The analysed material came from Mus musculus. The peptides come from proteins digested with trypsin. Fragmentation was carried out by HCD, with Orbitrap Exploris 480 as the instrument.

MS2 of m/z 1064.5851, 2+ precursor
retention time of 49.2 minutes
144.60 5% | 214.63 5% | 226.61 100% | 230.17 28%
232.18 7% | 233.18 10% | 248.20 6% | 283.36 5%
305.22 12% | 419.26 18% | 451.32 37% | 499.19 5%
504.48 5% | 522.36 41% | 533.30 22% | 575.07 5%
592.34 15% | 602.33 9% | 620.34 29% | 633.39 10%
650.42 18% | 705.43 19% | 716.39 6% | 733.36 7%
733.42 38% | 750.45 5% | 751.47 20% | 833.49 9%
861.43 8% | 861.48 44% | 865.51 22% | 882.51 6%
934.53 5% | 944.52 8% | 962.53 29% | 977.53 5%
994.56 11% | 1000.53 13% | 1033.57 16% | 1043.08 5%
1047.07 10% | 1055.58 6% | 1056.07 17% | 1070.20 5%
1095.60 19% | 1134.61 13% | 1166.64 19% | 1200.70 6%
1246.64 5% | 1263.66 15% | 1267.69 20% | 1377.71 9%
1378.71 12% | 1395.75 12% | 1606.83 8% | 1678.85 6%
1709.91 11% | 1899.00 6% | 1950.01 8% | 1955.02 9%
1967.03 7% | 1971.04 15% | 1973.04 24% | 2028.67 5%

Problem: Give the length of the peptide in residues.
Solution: A total of 14 residues.

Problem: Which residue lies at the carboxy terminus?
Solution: K (lysine).

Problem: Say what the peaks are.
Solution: 305.22 [intact tag], 419.26 [b1], 451.32 [y1], 522.36 [y2], 533.30 [b2], 592.34 [a3], 602.33 [b3-H2O], 620.34 [b3], 633.39 [y3-NH3], 650.42 [y3], 705.43 [a4], 716.39 [b4-NH3], 733.42 [b4], 751.47 [y4], 833.49 [a5], 861.48 [b5], 865.51 [y5], 934.53 [a6], 944.52 [b6-H2O], 962.53 [b6], 977.53 [y6-NH3], 994.56 [y6], 1033.57 [b7], 1055.58 [prec-H2O^2], 1056.07 [prec-NH3^2], 1095.60 [y7], 1134.61 [b8], 1166.64 [y8], 1246.64 [b9-NH3], 1263.66 [b9], 1267.69 [y9], 1377.71 [b10], 1378.71 [y10-NH3], 1395.75 [y10], 1709.91 [y13]

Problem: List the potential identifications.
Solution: [TMTpro]-NNSLQTATENTQAK[TMTpro]
P(correct): 99%
Could also be: none close

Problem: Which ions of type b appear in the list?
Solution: b1, b2, b3, b4, b5, b6, b7, b8, b9 and b10.